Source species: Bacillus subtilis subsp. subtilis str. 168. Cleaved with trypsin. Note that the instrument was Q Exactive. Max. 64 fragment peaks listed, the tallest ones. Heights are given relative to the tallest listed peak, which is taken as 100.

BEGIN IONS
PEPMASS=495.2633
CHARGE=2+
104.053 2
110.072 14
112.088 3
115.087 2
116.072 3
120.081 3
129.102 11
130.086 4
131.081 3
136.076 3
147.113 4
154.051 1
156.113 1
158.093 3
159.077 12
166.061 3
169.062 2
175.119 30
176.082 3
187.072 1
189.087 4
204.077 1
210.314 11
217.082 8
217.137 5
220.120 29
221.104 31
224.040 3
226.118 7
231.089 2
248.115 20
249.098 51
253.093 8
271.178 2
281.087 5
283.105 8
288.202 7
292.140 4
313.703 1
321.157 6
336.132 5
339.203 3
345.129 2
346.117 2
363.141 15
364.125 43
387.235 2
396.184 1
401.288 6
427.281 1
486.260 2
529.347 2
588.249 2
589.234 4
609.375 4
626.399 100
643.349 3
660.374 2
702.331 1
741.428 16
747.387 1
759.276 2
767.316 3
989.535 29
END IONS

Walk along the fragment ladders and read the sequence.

The neutral mass calculated from the precursor m/z 495.2633 and charge 2+ is 988.512 Da.

The y ions, taken from the C-terminus, build up from water plus a proton (19.018):
y1 175.119: +156.101 = R
y2 288.202: +113.083 = L/I
y3 401.288: +113.086 = L/I
y4 529.347: +128.059 = Q
y5 626.399: +97.052 = P
y6 741.428: +115.029 = D
Going from the last y ion to the whole peptide (MH+): 248.09 = a gap that fits M(+15.99) + T (order open)

b ions: N-terminus first, starting mass one proton (1.007):
b2 249.098: +248.091 = a gap that fits M(+15.99) + T (order open)
b3 364.125: +115.027 = D
b5 589.234: +225.109 = a gap that fits P + Q (order open)
b6 702.331: +113.097 = L/I
Step from the final b ion to the whole peptide (MH+ - H2O): 269.18 = a gap that fits L/I + R (order open)

Combined: {248.091}DPQLLR. These steps give only the mass of each gap. Mass does not tell L from I, so L stands for either.

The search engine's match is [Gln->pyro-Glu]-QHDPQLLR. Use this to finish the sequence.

[Gln->pyro-Glu]-QH accounts for the 248.091 gap (calc. 248.091).
Whole peptide: calculated 988.509 Da, measured 988.512.

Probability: 99%
Identified fragments: 110.072 [H immonium]; 112.088 [R-NH3 immonium]; 158.093 [y1-NH3]; 175.119 [y1]; 221.104 [a2]; 226.118 [internal PQ]; 231.089 [b4 2+]; 249.098 [b2]; 253.093 [internal HD]; 271.178 [y2-NH3]; 288.202 [y2]; 313.703 [y5 2+]; 336.132 [a3]; 339.203 [internal PQL]; 346.117 [b3-H2O]; 364.125 [b3]; 401.288 [y3]; 486.260 [precursor-H2O 2+]; 529.347 [y4]; 589.234 [b5]; 609.375 [y5-NH3]; 626.399 [y5]; 702.331 [b6]; 741.428 [y6]